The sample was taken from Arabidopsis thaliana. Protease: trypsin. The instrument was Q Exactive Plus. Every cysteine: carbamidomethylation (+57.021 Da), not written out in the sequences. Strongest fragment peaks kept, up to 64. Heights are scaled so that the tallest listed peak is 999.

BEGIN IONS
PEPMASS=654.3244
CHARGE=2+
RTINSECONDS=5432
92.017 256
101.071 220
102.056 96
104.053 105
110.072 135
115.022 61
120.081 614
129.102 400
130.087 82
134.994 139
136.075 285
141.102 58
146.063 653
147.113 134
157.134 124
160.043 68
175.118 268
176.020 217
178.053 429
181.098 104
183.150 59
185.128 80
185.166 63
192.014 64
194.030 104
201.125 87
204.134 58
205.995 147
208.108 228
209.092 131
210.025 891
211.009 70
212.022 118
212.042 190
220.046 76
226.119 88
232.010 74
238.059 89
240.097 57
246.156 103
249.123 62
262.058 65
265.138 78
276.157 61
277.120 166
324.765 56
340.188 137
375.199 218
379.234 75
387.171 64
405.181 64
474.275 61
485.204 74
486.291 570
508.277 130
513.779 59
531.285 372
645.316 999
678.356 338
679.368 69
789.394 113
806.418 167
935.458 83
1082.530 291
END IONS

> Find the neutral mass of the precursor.
Taking the proton mass 1.00728 off the m/z and then multiplying by 2 gives 1306.634 Da.

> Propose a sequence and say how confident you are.
QPFEQFGVAER (0.99)

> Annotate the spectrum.
y1 at 175.12; y3 at 375.20; y4 at 474.28; y5 at 531.29; y6 at 678.36; y7 at 806.42; y8 at 935.46; y9 at 1082.53; b2 at 226.12; y7-NH3 at 789.39; b2-H2O at 208.11; b2-NH3 at 209.09; b4-NH3 at 485.20; a1 at 101.07; precursor-H2O(2+) at 645.32; imm. E at 102.06; imm. F at 120.08

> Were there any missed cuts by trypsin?
No site was missed.